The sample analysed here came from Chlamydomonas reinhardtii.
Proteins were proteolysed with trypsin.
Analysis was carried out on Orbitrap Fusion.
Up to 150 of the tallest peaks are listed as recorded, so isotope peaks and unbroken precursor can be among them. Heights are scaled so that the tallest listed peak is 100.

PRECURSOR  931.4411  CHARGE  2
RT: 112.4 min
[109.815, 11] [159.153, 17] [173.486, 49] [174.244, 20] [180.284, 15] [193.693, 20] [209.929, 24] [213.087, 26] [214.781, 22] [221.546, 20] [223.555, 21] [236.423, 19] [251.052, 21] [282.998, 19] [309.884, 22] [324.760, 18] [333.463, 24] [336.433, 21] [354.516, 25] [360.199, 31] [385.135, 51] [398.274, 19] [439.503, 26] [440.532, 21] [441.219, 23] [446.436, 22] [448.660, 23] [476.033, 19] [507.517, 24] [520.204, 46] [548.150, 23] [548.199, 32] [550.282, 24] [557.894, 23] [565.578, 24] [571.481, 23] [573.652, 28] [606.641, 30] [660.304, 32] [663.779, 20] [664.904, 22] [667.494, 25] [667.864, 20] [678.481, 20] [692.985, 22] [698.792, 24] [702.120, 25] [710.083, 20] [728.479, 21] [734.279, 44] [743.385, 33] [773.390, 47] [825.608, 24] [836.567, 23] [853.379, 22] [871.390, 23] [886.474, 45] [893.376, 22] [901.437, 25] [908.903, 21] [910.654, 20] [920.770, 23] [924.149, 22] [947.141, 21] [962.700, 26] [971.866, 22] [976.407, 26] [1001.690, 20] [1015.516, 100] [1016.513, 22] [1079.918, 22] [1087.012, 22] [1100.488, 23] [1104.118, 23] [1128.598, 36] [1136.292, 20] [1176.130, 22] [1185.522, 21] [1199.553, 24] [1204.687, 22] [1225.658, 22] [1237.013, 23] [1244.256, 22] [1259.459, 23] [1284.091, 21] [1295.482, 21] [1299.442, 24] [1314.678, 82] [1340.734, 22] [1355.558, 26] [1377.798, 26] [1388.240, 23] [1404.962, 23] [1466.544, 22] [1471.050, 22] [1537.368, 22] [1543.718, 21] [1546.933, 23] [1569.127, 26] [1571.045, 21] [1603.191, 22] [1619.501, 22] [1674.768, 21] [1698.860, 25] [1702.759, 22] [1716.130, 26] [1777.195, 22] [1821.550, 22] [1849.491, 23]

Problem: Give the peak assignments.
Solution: 213.087 b2 | 360.199 y3 | 385.135 b4 | 520.204 a5 | 548.199 b5 | 660.304 y6 | 734.279 b6 | 773.390 y7 | 886.474 y8 | 976.407 b8 | 1015.516 y9 | 1016.513 y9 isotope | 1128.598 y10 | 1314.678 y11

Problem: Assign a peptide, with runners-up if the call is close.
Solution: DPDGYWIEILNADNAR (confidence 99%)

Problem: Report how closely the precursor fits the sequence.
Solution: Taking 931.4394 as the calculated m/z, the error equals +1.8 ppm.

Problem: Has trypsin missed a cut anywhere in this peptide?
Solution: No, none.

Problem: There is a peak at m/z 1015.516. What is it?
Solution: That's y9 at m/z 1015.516, in other words the last 9 residues (EILNADNAR), charge 1+.

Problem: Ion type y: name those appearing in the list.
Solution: y3, y6, y7, y8, y9, y10 and y11.